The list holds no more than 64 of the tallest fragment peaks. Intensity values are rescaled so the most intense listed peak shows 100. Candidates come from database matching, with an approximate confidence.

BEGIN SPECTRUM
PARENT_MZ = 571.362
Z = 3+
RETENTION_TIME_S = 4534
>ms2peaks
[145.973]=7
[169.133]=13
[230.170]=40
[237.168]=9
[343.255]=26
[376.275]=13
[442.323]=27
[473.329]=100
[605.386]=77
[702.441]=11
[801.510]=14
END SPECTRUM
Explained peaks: y1 +K[+229.1629] 376.275 | y2 +P 473.329 | y2²⁺ 237.168 | b1 +[+229.1629]-L 343.255 | b2 +V 442.323 | b3 +Y 605.386 | b4 +P 702.441 | b5 +V 801.510 | cleaved tag 230.170
Ranking:
1. [+229.1629]-LVYPVLEPVPK[+229.1629] (99%)
Source protein: Tudor domain-containing protein 7A (tdrd7a, A6NAF9)

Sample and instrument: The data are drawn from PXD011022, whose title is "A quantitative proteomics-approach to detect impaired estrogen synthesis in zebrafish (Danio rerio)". In terms of species, the sample is from Danio rerio. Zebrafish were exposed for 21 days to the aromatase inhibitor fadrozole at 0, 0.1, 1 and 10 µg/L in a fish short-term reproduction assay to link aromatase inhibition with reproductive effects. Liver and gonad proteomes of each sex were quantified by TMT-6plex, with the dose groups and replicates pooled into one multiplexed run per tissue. Sample conditions: material: testis; time: 21 days exposure. The proteins underwent trypsin digestion. The instrument in this experiment was Q Exactive.